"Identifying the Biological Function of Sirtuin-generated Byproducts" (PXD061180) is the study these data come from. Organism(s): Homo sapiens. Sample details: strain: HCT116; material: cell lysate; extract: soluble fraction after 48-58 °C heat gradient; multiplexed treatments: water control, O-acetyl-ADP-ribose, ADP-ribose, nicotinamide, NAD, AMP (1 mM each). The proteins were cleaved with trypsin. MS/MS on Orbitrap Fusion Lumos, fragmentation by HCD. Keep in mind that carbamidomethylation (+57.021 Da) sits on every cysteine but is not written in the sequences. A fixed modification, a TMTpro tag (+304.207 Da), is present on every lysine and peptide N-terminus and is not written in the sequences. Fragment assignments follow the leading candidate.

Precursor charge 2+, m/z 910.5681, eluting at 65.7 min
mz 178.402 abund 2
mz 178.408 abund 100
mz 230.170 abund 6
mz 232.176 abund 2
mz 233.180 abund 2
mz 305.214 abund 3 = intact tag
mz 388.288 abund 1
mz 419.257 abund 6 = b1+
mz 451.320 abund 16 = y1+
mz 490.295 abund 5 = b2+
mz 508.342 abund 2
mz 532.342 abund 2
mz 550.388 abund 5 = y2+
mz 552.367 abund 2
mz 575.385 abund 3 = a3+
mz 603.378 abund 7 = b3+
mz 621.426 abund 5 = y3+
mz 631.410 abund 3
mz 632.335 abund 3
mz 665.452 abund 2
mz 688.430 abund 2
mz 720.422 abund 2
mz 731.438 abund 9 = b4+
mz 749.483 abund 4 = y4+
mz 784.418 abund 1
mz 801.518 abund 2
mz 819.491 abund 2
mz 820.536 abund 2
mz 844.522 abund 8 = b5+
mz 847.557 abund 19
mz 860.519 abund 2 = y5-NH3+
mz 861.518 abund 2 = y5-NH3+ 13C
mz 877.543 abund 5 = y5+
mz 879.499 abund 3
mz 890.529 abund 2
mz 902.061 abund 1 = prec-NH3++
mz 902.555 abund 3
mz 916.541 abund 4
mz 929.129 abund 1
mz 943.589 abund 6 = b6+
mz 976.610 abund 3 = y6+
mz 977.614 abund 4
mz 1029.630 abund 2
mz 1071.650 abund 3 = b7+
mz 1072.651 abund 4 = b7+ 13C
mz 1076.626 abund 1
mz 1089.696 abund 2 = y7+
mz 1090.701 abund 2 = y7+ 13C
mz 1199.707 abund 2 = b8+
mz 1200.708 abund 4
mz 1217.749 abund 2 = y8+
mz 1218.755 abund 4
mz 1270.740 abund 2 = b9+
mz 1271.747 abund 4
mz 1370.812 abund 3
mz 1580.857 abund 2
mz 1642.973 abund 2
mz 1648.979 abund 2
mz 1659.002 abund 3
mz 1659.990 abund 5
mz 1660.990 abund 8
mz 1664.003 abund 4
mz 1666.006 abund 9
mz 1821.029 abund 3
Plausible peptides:
1. NAIQIVQQAVK [firm, 99%]
Mods: only the fixed ones
Monoisotopic mass: 1819.1177 Da
Error: +2.2 ppm
Matched intensity: 31%
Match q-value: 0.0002
Source protein: Kinesin-like protein KIF14 (KIF14, Q15058)
Organism: Homo sapiens
Neutral mass: 1819.122 Da